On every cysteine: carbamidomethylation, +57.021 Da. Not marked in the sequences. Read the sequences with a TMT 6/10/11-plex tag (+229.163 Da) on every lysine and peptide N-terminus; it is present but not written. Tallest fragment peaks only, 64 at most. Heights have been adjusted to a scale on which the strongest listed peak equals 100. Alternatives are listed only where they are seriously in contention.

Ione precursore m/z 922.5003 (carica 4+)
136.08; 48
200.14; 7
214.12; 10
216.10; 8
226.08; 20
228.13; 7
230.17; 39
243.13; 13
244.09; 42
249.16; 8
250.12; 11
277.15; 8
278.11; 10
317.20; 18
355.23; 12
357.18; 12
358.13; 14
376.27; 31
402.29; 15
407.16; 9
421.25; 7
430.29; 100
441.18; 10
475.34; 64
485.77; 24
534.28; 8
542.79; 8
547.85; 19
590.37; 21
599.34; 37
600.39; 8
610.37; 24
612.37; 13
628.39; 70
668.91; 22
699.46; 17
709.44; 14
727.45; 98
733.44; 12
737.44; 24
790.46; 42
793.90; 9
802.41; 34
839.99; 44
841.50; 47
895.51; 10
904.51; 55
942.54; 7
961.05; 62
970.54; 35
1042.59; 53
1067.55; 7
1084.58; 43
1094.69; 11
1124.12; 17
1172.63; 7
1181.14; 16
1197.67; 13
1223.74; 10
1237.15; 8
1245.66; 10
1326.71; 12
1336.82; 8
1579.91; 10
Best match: SIPTVNENLENYYLEVNELEKFDVK (99%)
Intensity explained: 91%
Bond coverage: 23 of 24
Protein: Lumican (Lum, P51885)
Taxon: Mus musculus
Neutral mass: 3685.972 Da
Order taken from the database: P3-T4
Annotated peaks: immonium Y at 136.08; int. NL-CO at 200.14; int. VN at 214.12; int. NE-CO at 216.10; int. NE-H2O at 226.08; int. NL at 228.13; whole tag at 230.17; int. LE at 243.13; int. NE at 244.09; int. YL-CO at 249.16; int. NY-CO at 250.12; int. YL at 277.15; int. NY at 278.11; b1 at 317.20; int. ENL at 357.18; int. NEN at 358.13; y1 at 376.27; a2 at 402.29; int. ENY at 407.16; b2 at 430.29; int. NYY at 441.18; y2 at 475.34; y5^2 at 547.85; y3 at 590.37; a4 at 600.39; b4-H2O at 610.37; y6^2 at 612.37; b4 at 628.39; y7^2 at 668.91; a5 at 699.46; b5-H2O at 709.44; b5 at 727.45; y8^2 at 733.44; y4 at 737.44; y9^2 at 790.46; y10^2 at 839.99; b6 at 841.50; y11-H2O^2 at 895.51; y11^2 at 904.51; a7 at 942.54; y12^2 at 961.05; b7 at 970.54; y13^2 at 1042.59; b8-NH3 at 1067.55; b8 at 1084.58; y5 at 1094.69; y14^2 at 1124.12; y15-NH3^2 at 1172.63; y15^2 at 1181.14; b9 at 1197.67; y6 at 1223.74; y16-NH3^2 at 1237.15; y16^2 at 1245.66; b10 at 1326.71; y7 at 1336.82; y9 at 1579.91

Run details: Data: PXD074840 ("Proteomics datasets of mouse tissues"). Species: Mus musculus. Sample conditions: strain: C57BL/6N; sex: male and female mixed in TMT set. Digestion of the proteins employed trypsin. The fragmentation method was HCD, and the measurements were made on Orbitrap Exploris 240.